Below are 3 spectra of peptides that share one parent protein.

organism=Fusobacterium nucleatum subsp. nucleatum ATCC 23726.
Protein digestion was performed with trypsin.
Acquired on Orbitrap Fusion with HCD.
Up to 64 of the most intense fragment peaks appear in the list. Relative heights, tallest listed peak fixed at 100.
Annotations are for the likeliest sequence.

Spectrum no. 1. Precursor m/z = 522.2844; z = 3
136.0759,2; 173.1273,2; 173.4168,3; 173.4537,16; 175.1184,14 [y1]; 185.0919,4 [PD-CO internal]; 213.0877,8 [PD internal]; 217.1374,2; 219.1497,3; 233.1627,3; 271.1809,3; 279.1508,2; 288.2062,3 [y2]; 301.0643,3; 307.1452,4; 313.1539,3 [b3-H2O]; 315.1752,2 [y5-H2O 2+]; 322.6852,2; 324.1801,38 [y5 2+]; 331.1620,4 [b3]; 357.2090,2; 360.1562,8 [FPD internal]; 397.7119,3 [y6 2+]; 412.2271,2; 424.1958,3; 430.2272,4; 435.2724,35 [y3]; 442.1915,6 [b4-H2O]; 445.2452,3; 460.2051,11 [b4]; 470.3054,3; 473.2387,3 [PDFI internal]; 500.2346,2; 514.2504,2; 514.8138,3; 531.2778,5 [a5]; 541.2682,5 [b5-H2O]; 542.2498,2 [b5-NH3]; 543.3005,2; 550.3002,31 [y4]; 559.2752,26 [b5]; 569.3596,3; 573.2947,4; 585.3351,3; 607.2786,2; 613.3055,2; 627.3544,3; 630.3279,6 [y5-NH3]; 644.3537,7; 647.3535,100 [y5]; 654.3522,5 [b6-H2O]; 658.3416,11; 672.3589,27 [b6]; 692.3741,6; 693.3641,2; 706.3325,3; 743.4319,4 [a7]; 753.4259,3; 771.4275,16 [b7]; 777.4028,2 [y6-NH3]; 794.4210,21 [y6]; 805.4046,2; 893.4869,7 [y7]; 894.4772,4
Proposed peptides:
#1 SDKEVIVFPDFIR [secure, 99%]

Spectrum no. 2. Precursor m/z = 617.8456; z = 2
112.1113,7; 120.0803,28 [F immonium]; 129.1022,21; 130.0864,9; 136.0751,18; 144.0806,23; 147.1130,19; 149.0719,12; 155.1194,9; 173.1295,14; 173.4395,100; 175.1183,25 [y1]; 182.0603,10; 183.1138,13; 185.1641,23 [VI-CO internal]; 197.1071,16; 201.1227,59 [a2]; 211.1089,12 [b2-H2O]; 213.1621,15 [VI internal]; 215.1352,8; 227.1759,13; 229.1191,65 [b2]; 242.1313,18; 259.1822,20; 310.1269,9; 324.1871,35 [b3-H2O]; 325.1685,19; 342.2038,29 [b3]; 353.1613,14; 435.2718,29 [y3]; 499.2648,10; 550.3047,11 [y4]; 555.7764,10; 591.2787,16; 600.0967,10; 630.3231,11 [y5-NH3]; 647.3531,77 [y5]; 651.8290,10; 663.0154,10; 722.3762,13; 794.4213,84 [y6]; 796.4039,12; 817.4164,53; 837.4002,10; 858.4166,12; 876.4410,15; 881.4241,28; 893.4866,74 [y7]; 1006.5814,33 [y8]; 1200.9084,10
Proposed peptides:
#1 EVIVFPDFIR [secure, 99%]

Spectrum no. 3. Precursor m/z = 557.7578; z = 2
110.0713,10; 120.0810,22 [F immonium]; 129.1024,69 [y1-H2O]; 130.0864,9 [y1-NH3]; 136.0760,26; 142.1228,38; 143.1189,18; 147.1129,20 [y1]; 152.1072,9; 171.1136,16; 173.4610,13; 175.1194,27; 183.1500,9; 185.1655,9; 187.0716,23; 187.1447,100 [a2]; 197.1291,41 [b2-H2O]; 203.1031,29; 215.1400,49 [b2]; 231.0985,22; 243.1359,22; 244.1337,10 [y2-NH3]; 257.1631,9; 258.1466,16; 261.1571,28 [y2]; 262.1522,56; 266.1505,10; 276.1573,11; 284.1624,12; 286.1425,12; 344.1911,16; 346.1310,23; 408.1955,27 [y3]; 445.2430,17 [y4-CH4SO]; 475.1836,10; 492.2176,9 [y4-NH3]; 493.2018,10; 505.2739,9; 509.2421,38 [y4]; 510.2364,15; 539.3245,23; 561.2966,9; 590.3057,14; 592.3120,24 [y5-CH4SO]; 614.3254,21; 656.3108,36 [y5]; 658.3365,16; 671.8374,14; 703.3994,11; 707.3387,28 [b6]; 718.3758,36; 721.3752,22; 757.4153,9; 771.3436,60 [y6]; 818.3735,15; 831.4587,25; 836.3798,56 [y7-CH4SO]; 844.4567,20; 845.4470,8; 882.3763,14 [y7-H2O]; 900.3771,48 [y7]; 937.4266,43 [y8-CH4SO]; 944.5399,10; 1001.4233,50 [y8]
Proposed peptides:
#1 ITEDFTM[Oxidation]NK [secure, 99%]

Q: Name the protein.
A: Putative adenylate-forming enzyme (paaK, D5RCS8).

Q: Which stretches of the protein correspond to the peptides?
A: ITEDFTMNK (60-68), SDKEVIVFPDFIR (342-354), EVIVFPDFIR (345-354).

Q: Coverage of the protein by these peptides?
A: The covered part amounts to 22 of 431 residues (5%).